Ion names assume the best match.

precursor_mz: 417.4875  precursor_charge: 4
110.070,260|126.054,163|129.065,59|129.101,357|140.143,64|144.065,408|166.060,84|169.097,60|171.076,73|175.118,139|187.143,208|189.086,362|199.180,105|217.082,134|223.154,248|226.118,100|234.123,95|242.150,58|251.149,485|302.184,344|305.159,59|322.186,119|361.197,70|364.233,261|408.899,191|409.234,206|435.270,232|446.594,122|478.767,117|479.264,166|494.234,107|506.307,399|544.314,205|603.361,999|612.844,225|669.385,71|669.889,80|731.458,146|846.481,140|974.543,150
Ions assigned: y(1) at 175.12 | y(2) at 322.19 | y(3) at 435.27 | y(4) at 506.31 | y(5) at 603.36 | y(5)++ at 302.18 | y(6) at 731.46 | y(7) at 846.48 | y(8) at 974.54 | y(9)++ at 544.31 | y(10)++ at 612.84 | y(10)+++ at 408.90 | y(11)++ at 669.39 | y(11)+++ at 446.59 | b(2) at 217.08 | y(2)-NH3 at 305.16 | y(8)-H2O++ at 478.77 | y(8)-NH3++ at 479.26 | a(2) at 189.09 | int PA at 169.10 | int LH-CO at 223.15 | int IQ at 242.15 | int LH at 251.15 | int ILH at 364.23 | int HIQD at 494.23 | Imm-H at 110.07 | y(10)+++ isotope at 409.23 | y(11)++ isotope at 669.89
Match: DTILHIQDKPALFR
Confidence: near certain
Theoretical neutral mass: 1665.9202 Da | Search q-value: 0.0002 | Neutral mass: 1665.921 Da

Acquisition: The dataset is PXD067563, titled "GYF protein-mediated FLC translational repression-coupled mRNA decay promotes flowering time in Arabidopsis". Sample species: Arabidopsis thaliana. Sample details: material: seedlings; time: 1 week old; genotype: gyf-1 complemented with pGYF1-GYF1-GFP; treatment: GFP-Trap pull-down; extract: GFP-Trap immunoprecipitate, on-bead digest. The proteins underwent trypsin digestion. Instrument used: Orbitrap Eclipse. Fragmentation used: HCD.